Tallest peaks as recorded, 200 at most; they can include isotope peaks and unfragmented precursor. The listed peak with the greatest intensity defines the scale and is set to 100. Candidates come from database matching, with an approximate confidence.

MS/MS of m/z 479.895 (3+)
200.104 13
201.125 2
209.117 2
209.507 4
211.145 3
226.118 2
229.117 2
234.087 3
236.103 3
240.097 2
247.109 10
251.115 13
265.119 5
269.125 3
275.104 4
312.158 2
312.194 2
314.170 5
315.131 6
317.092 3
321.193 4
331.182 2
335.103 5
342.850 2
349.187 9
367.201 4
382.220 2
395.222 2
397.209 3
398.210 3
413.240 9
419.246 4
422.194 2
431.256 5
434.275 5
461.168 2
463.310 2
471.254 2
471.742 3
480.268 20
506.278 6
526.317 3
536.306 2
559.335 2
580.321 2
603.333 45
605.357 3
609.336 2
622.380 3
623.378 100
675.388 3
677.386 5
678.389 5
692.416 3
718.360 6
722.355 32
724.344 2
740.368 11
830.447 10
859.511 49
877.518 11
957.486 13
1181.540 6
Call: EYGEQIDPSTHR[Label:13C(6)] [0.75]
Neutral mass: 1436.663 Da
Fragment annotation:
| m/z | ion |
|---|---|
| 603.333 | y(5)+ |
| 506.278 | y(4)+ |
| 718.360 | y(6)+ |
| 265.119 | a(2)+ |
| 275.104 | b(2)-H2O+ |
| 419.246 | y(3)+ |
| 471.742 | y(8)-NH3++ |
| 471.254 | y(8)-H2O++ |
| 201.125 | y(3)-H2O++ |
| 461.168 | b(4)-H2O+ |

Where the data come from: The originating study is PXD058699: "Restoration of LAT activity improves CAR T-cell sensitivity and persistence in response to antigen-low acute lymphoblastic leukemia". Sampled organism(s): Homo sapiens. The proteins had been digested by trypsin. Instrument for these spectra: Q Exactive HF-X. Fragment m/z values are singly charged equivalents where a charge could be assigned, and as recorded otherwise.